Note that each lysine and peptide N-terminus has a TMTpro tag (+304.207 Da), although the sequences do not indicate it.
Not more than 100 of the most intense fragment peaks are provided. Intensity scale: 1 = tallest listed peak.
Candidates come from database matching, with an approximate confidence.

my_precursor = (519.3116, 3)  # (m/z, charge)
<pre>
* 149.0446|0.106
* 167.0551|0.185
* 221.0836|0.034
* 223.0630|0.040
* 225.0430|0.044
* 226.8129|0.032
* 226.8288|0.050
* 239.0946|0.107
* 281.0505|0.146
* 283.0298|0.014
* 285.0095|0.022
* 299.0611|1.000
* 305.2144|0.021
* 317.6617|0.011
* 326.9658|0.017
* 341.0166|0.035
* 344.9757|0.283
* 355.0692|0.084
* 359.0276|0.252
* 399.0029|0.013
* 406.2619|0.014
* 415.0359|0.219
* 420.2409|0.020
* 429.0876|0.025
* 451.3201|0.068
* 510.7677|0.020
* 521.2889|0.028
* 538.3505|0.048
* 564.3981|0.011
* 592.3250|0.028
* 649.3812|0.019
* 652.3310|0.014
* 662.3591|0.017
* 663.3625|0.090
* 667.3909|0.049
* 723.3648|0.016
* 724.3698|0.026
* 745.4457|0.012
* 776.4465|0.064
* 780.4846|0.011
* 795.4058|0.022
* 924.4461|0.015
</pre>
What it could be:
#1 TN[Deamidated]AALIESK, 90%
Monoisotopic mass: 1554.9114 Da
Precursor error: +1.0 ppm
Explained intensity: 13%
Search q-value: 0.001
Species: Bdellovibrio bacteriovorus
Residues the ladder does not order: none
Peak labels: 305.2144 is cleaved tag | 406.2619 is b1 | 451.3201 is y1 | 521.2889 is b2 | 538.3505 is y2 | 592.3250 is b3 | 649.3812 is y3-H2O | 663.3625 is b4 | 667.3909 is y3 | 776.4465 is b5 | 780.4846 is y4

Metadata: Protein digestion was performed with trypsin. Instrument for these spectra: Orbitrap Fusion Lumos.